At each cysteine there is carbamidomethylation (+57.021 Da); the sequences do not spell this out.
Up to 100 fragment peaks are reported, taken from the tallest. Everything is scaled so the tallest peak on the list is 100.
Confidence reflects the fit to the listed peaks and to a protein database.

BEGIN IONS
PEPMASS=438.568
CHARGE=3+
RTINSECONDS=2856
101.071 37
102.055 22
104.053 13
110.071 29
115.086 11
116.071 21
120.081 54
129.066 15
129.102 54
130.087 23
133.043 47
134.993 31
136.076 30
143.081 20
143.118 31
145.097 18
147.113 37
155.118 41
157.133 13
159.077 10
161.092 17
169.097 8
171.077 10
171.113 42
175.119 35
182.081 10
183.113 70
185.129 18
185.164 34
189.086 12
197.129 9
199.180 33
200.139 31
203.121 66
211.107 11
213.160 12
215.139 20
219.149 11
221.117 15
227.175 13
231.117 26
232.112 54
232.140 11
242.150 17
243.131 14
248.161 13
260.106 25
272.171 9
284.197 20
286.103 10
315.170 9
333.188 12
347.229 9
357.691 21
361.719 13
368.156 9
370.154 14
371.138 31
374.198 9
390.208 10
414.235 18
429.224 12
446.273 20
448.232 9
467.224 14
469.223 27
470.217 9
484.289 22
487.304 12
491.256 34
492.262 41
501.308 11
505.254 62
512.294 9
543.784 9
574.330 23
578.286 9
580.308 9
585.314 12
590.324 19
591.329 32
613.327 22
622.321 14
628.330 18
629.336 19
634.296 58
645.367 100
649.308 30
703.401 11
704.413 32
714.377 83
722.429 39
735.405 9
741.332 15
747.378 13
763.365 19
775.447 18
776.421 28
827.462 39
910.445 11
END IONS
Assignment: QVCVITEHVTK, confident
PTMs: only the fixed ones
Molecular formula: C56H96N16O18S
Monoisotopic mass: 1312.6809 Da
Share of listed intensity explained: 27%
Neutral mass: 1312.682 Da
Order not fixed by the main ion series: Q1-V2, C3-V4
Fragment annotation: a1 (101.071); E immonium (102.055); H immonium (110.071); y2-NH3 2+ (116.071); y1-H2O (129.102); y1-NH3 (130.087); C(cam) immonium (133.043); y1 (147.113); a2 (200.139); b2-NH3 (211.107); y2 (248.161); y3 (347.229); y6 2+ (357.691); internal TEH (368.156); b3-H2O (370.154); b3-NH3 (371.138); y7 2+ (414.235); internal TEHV (467.224); b4-H2O (469.223); y4 (484.289); y9 2+ (543.784); y5 (613.327); y6 (714.377); y7 (827.462)

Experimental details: Proteins were cut into peptides with trypsin. Mass spectrometer Orbitrap Exploris 480, fragmentation HCD.